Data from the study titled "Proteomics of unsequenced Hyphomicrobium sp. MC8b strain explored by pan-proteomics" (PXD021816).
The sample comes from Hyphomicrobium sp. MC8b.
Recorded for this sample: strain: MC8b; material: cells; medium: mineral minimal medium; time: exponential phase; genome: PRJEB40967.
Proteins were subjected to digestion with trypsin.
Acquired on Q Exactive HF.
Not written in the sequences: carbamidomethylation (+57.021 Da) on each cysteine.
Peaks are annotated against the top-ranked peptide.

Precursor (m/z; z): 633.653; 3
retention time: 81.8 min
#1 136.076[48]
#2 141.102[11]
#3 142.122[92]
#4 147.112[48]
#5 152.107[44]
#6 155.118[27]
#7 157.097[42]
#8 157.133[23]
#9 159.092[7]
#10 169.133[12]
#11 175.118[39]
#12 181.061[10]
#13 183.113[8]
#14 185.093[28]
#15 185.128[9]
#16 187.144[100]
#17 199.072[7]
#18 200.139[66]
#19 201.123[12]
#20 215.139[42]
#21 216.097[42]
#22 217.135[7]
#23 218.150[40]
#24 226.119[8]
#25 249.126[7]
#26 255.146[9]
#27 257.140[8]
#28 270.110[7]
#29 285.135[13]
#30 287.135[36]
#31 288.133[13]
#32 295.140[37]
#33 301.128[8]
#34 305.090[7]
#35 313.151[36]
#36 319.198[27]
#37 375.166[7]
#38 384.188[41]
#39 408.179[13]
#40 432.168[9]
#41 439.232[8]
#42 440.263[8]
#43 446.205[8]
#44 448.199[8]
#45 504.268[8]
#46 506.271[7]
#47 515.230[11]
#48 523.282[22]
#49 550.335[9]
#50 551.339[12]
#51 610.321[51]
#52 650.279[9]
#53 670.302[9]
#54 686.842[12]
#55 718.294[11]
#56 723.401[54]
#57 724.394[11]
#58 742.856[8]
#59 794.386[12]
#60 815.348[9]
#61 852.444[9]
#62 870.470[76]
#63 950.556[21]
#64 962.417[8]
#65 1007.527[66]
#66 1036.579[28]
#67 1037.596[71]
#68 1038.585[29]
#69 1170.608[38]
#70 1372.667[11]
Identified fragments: 147.112 = y1 +K, 218.150 = y2 +A, 319.198 = y3 +T, 523.282 = y5 +GF, 610.321 = y6 +S, 723.401 = y7 +L, 870.470 = y8 +F, 1007.527 = y9 +H, 504.268 = y9++, 1170.608 = y10 +Y, 1372.667 = y12 +AM, 686.842 = y12++, 794.386 = y14++ +SQ, 215.139 = b2 +LT, 200.139 = y2-H2O, 201.123 = y2-NH3, 187.144 = a2, 287.135 = int(SQA), 295.140 = int(PSQ-H2O), 313.151 = int(PSQ), 384.188 = int(PSQA), 432.168 = int(MYH), 448.199 = int(YHF), 515.230 = int(PSQAM), 136.076 = imm(Y)
Candidates, best first:
* LTPSQAMYHFLSGFTAK: 99%
PTMs: none
Chemical formula: C88H131N21O24S
Monoisotopic mass: 1897.9397 Da
Share of listed intensity explained: 54%
Bonds covered: 12 of 16
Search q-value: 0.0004
Neutral mass: 1897.937 Da
Order not shown by the fragments: L1-T2, S4-Q5, A6-M7, G13-F14